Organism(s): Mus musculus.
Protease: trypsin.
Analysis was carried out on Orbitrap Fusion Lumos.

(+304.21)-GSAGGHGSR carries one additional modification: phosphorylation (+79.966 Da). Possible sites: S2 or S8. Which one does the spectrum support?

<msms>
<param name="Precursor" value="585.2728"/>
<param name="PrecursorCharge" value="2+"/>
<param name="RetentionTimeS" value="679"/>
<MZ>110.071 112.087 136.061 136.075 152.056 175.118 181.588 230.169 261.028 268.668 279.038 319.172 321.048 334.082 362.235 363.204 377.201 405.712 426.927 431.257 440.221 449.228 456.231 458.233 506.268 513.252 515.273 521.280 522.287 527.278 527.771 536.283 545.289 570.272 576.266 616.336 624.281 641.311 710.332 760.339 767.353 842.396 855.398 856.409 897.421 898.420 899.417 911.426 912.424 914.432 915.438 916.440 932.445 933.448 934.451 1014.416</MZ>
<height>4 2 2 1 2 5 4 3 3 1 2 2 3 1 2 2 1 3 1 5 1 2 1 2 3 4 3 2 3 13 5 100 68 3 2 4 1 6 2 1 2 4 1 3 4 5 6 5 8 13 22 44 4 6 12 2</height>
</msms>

Looking at y5 at 513.252, y6 at 570.272 and y7 at 641.311, the match is with S2, not with S8. The modification sits at S2, so the peptide is (+304.21)-GS(+79.97)AGGHGSR.

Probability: 99%
What each peak is: 536.283 = precursor-H3PO4++ | 641.311 = y7 | 431.257 = b2-H3PO4 | 175.118 = y1 | 110.071 = H immonium | 616.336 = b5-H3PO4 | 513.252 = y5 | 405.712 = b7-H3PO4++ | 570.272 = y6 | 319.172 = y3 | 710.332 = y8-H3PO4 | 449.228 = b8-H3PO4++ | 362.235 = b1 | 576.266 = precursor-H2O++ | 112.087 = R-NH3 immonium | 377.201 = b6-H3PO4++ | 456.231 = y4 | 624.281 = y7-NH3